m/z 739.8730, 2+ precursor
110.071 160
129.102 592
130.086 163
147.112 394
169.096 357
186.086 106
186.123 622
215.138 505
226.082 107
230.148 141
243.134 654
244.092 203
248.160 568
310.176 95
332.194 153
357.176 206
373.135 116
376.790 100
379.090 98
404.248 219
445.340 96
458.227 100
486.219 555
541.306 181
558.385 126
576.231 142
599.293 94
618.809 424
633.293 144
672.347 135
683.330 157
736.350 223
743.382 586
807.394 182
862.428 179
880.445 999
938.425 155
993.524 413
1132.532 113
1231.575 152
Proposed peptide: IENEIHAMHGVTK, firm
Modified residues: none
Chemical formula: C63H103N19O20S
Calculated monoisotopic mass: 1477.7347 Da
Mass error: -2.2 ppm
Matched intensity: 80%
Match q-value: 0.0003
Measured neutral mass: 1477.731 Da
Marked peaks:
110.071 160 H immonium
129.102 592 y1-H2O
130.086 163 y1-NH3
147.112 394 y1
169.096 357 none
186.086 106 none
186.123 622 none
215.138 505 a2
226.082 107 internal EN-H2O
230.148 141 y2-H2O
243.134 654 b2
244.092 203 internal EN
248.160 568 y2
310.176 95 none
332.194 153 none
357.176 206 b3
373.135 116 internal ENE
376.790 100 none
379.090 98 none
404.248 219 y4
445.340 96 none
458.227 100 none
486.219 555 b4
541.306 181 y5
558.385 126 none
576.231 142 none
599.293 94 b5
618.809 424 y11²⁺
633.293 144 none
672.347 135 y6
683.330 157 y12²⁺
736.350 223 b6
743.382 586 y7
807.394 182 b7
862.428 179 y8-H2O
880.445 999 y8
938.425 155 b8
993.524 413 y9
1132.532 113 b10
1231.575 152 b11

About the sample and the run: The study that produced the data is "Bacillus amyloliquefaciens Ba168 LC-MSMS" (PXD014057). The specimen is from Bacillus amyloliquefaciens. Sample conditions: strain: Ba168 (CGMCC 6462); material: culture supernatant proteins; medium: inorganic nitrogen medium (glucose, ammonium sulfate); time: 72 h; extract: ammonium sulfate precipitate, tryptic digest. Enzyme used for proteolysis: trypsin. Spectrometer: Q Exactive.